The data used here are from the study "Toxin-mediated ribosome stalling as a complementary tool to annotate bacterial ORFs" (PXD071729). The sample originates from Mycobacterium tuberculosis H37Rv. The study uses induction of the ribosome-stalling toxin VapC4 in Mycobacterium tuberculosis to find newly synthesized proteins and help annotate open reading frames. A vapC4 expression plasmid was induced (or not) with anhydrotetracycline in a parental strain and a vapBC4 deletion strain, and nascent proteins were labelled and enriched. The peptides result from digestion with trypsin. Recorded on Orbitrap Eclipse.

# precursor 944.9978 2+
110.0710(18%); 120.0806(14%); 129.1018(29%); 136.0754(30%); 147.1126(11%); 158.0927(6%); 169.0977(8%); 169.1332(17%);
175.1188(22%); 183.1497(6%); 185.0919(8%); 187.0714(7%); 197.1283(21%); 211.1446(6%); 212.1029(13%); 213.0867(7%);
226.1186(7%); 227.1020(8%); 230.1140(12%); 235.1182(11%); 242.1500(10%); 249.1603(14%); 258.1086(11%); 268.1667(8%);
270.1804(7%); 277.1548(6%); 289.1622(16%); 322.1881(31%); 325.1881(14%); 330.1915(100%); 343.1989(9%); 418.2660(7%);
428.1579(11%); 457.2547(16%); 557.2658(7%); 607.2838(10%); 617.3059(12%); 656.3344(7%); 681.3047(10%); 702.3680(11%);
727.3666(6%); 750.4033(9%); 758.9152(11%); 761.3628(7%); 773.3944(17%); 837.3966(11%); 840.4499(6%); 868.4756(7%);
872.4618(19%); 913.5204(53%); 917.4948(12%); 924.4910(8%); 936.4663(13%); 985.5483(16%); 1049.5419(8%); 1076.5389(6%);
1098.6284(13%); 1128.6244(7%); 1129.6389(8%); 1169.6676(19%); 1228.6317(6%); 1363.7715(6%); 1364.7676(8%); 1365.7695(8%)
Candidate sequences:
* ALGEADVALIVGVPM[Oxidation]DFR (secure, 99%)
Molecular formula: C84H137N21O26S | Calculated monoisotopic mass: 1887.9764 Da | Error: +2.4 ppm | Explained intensity: 29% | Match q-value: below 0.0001 | Protein's organism: Mycobacterium tuberculosis | Stretches of unproven order: A1-G3, E4-D6, G12-V13, P14-D16
Assignments:
F immonium	120.0806
y1-NH3	158.0927
y1	175.1188
b3	242.1500
y2	322.1881
b6	557.2658
y5-CH4SO	617.3059
b7	656.3344
y5	681.3047
b8	727.3666
y7-CH4SO	773.3944
y7	837.3966
b9	840.4499
y8-CH4SO	872.4618
y8	936.4663
y9-CH4SO	985.5483
y9	1049.5419
y10-CH4SO	1098.6284
y11-CH4SO	1169.6676